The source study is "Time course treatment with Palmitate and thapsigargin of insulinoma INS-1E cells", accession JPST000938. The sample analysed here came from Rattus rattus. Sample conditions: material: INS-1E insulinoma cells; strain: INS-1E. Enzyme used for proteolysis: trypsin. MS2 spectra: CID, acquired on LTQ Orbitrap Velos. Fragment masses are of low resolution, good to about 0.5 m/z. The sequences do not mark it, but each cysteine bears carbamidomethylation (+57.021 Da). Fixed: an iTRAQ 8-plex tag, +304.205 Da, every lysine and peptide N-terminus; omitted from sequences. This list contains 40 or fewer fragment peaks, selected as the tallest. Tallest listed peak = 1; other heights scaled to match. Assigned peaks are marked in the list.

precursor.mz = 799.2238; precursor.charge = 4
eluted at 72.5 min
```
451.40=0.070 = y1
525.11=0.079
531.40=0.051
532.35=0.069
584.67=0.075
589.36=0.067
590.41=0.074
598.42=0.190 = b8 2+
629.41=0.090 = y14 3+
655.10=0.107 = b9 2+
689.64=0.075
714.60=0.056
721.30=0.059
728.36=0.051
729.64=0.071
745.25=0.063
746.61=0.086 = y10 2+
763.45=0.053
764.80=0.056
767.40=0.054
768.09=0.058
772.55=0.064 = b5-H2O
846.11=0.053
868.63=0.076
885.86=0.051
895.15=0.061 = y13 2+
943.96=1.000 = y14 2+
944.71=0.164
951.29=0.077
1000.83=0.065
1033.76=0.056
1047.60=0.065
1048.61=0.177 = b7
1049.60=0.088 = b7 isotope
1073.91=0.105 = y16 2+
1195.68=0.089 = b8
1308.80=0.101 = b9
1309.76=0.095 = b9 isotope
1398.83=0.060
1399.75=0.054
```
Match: AELATEEFLPVTPILEGFVILRK
Match confidence: 90%
Also possible: none in contention
PTMs: only the fixed ones; Calculated monoisotopic mass: 3192.8623 Da; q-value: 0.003; Protein: 26S proteasome non-ATPase regulatory subunit 2 (Psmd2, Q4FZT9); Order taken from the database: A1-E7, V11-P13, I14-R22